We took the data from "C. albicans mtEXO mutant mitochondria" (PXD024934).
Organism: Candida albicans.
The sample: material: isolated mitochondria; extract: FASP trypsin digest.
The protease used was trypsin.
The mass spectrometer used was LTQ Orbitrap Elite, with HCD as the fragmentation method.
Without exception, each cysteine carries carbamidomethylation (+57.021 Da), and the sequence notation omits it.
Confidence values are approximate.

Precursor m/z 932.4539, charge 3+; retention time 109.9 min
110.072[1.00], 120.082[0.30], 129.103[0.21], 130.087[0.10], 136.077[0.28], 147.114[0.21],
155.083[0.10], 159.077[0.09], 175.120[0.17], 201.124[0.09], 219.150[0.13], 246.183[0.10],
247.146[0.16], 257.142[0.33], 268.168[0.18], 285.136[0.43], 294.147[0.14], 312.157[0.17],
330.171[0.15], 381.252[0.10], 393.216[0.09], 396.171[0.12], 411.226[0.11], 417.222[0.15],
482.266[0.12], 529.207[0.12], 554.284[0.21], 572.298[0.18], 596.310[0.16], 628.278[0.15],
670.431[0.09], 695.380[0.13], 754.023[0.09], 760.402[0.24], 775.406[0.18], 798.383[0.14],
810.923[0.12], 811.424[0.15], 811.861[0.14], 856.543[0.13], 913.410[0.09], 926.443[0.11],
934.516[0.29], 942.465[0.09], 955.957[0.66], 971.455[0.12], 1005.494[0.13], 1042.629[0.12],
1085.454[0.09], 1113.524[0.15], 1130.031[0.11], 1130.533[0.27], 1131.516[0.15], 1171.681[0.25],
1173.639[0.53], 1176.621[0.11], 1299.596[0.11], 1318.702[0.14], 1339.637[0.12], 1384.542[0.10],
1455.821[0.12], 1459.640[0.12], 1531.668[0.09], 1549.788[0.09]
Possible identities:
* HFEDVGLDGDIADHTPMGSLSGGQLVK	0.90
Formula: C120H187N33O42S
Calculated mass: 2794.3232 Da
Explained intensity: 36%
Backbone bonds with an ion: 9 of 26
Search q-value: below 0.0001
Source protein: Elf1p (ELF1, A0A1D8PTY4)
Stretches of unproven order: H1-F2, E3-D4, G6-L7, G9-D10, I11-T15, P16-L25
Peak identities:
110.072[1.00] (imm(H)), 120.082[0.30] (imm(F)), 129.103[0.21] (y1-H2O), 130.087[0.10] (y1-NH3), 136.077[0.28] (n/a), 147.114[0.21] (y1),
155.083[0.10] (n/a), 159.077[0.09] (n/a), 175.120[0.17] (n/a), 201.124[0.09] (n/a), 219.150[0.13] (n/a), 246.183[0.10] (y2),
247.146[0.16] (n/a), 257.142[0.33] (a2), 268.168[0.18] (n/a), 285.136[0.43] (b2), 294.147[0.14] (n/a), 312.157[0.17] (n/a),
330.171[0.15] (n/a), 381.252[0.10] (n/a), 393.216[0.09] (n/a), 396.171[0.12] (b3-H2O), 411.226[0.11] (n/a), 417.222[0.15] (n/a),
482.266[0.12] (n/a), 529.207[0.12] (b4), 554.284[0.21] (n/a), 572.298[0.18] (n/a), 596.310[0.16] (n/a), 628.278[0.15] (b5),
670.431[0.09] (n/a), 695.380[0.13] (n/a), 754.023[0.09] (n/a), 760.402[0.24] (n/a), 775.406[0.18] (n/a), 798.383[0.14] (b7),
810.923[0.12] (n/a), 811.424[0.15] (n/a), 811.861[0.14] (b15++), 856.543[0.13] (n/a), 913.410[0.09] (b8), 926.443[0.11] (precursor-H2O+++),
934.516[0.29] (n/a), 942.465[0.09] (n/a), 955.957[0.66] (n/a), 971.455[0.12] (n/a), 1005.494[0.13] (n/a), 1042.629[0.12] (n/a),
1085.454[0.09] (b10), 1113.524[0.15] (n/a), 1130.031[0.11] (n/a), 1130.533[0.27] (n/a), 1131.516[0.15] (n/a), 1171.681[0.25] (n/a),
1173.639[0.53] (y12), 1176.621[0.11] (n/a), 1299.596[0.11] (n/a), 1318.702[0.14] (n/a), 1339.637[0.12] (n/a), 1384.542[0.10] (n/a),
1455.821[0.12] (n/a), 1459.640[0.12] (n/a), 1531.668[0.09] (n/a), 1549.788[0.09] (n/a)